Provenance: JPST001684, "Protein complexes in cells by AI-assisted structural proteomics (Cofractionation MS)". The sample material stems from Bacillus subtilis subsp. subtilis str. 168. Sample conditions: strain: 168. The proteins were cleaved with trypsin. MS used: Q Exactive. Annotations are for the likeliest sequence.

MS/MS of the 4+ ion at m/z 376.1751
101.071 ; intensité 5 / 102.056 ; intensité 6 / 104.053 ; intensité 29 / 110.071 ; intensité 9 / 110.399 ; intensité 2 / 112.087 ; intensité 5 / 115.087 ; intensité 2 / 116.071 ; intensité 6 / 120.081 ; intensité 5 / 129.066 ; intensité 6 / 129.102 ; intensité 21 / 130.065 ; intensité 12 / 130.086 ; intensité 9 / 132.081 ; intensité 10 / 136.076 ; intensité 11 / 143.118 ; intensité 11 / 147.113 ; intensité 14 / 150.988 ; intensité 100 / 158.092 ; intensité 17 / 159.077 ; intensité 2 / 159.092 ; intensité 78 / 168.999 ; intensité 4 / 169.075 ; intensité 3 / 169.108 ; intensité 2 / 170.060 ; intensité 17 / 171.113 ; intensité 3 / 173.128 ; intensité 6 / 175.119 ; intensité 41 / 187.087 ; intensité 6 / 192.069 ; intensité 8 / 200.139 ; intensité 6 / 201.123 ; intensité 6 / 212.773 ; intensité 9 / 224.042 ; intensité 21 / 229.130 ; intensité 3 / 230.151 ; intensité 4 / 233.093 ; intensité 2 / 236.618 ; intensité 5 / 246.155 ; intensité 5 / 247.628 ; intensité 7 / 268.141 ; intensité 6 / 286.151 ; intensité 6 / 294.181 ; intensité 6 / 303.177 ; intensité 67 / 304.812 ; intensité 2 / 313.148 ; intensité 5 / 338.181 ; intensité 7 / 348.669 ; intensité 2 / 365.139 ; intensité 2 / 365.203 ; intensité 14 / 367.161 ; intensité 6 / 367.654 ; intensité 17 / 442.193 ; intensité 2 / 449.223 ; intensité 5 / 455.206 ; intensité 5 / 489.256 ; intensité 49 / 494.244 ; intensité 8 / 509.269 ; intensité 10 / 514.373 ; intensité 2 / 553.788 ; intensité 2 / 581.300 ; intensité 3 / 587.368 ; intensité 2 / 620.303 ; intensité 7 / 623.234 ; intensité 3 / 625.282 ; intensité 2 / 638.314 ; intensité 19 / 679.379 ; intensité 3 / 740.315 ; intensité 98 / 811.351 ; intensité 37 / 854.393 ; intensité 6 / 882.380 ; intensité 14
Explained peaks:
int GA-CO 101.071
imm E 102.056
imm M 104.053
imm H 110.071
imm R-NH3 112.087
int GA 129.066
y1-NH3 158.092
imm W 159.092
y1 175.119
y2-NH3 229.130
y4-NH3 2+ 236.618
y2 246.155
b4 2+ 247.628
y3-NH3 286.151
y3 303.177
b5 2+ 313.148
b3 365.203
y4 489.256
b4 494.244
y5 620.303
b5 625.282
b6 740.315
b7 811.351
a8 854.393
b8 882.380
Matches:
- RAHEMDAAMWGAR (very strong)
Modifications: none; Chemical formula: C62H96N22O18S2; Theoretical neutral mass: 1500.6714 Da; Precursor error: -0.1 ppm; Intensity explained: 57%; Protein match: Nicotinate phosphoribosyltransferase (pncB, O32090); Position in protein: 165-177